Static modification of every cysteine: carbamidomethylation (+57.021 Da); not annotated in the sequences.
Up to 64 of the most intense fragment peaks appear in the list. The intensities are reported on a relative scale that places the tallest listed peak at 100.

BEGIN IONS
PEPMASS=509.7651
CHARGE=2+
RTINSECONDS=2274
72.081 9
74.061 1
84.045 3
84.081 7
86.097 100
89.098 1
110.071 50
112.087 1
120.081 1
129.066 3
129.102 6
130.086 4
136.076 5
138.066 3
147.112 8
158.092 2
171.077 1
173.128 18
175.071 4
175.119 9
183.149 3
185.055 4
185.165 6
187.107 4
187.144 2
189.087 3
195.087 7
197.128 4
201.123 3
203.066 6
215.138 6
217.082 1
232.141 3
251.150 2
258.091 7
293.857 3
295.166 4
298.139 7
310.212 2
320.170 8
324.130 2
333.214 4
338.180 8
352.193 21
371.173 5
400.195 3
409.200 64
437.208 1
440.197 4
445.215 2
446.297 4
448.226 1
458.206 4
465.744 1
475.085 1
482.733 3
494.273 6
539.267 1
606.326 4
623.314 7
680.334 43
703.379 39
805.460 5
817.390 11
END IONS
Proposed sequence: DSIPCLSVK
Estimated confidence: firm, 99%
Monoisotopic mass: 1017.5165 Da
Error: -0.8 ppm
Matched intensity: 43%
Peaks accounted for:
* 147.112 = y1
* 333.214 = y3
* 446.297 = y4
* 606.326 = y5
* 703.379 = y6
* 352.193 = y6^2+
* 203.066 = b2
* 129.102 = y1-18
* 130.086 = y1-17
* 215.138 = y4-17^2+
* 185.055 = b2-18
* 298.139 = b3-18
* 175.071 = a2
* 371.173 = int. IPC
* 458.206 = int. SIPC
* 72.081 = imm. V
* 84.081 = imm. K-17
* 86.097 = imm. L/I

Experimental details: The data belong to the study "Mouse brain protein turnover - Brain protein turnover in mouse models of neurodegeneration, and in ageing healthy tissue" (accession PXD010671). organism=Mus musculus. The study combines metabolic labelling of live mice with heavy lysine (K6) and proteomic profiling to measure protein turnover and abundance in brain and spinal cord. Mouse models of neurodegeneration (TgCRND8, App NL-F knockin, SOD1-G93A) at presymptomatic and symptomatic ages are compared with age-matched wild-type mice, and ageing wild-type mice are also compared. Experimental condition: medium: heavy lysine (13C6-lysine) diet. Proteolytic enzyme: trypsin. Fragmentation: HCD; instrument: Q Exactive.